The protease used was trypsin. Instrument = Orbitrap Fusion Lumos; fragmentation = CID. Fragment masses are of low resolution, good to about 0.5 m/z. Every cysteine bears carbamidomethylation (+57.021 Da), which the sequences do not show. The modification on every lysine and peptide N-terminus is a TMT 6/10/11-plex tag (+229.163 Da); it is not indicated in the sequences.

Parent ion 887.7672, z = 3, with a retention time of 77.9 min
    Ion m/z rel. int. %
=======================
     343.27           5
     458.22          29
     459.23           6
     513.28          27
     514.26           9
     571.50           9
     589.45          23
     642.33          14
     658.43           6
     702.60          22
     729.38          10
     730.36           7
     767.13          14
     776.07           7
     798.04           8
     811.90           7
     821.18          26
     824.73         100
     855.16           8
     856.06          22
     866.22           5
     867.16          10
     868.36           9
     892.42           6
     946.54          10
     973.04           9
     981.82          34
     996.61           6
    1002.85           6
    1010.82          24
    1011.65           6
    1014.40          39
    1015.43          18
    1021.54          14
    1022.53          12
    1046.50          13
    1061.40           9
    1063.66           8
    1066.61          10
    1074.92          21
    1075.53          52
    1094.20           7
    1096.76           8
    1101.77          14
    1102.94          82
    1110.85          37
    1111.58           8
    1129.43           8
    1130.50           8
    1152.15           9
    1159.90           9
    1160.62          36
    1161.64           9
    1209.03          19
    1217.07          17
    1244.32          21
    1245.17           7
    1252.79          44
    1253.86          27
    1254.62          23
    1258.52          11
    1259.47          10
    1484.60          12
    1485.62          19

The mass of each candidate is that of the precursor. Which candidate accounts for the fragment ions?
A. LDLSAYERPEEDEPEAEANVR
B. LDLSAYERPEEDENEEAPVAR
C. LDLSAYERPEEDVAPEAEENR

Answer: B
b and y ions with a match: 22 for A, 26 for B and 21 for C.

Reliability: confident, 99%
Assigned peaks:
b12²⁺: 824.73
y19²⁺: 1102.94
y9: 1014.40
b17²⁺: 1110.85
b2: 458.22
y5: 513.28
y14²⁺: 821.18
b15²⁺: 1010.82
b8²⁺: 589.45
b10²⁺: 702.60
b16²⁺: 1074.92
b20²⁺: 1244.32
b19²⁺: 1209.03
y9 13C: 1015.43
y6: 642.33
b7: 1021.54
b11²⁺: 767.13
y13: 1484.60
y11: 1258.52
y11 13C: 1259.47
b5: 729.38
y20²⁺: 1159.90
y5 13C: 514.26
y10: 1129.43
y10-H2O: 1111.58
y14-H2O²⁺: 811.90
b4: 658.43
b6: 892.42
y17²⁺: 1002.85
b2 13C: 459.23
b1: 343.27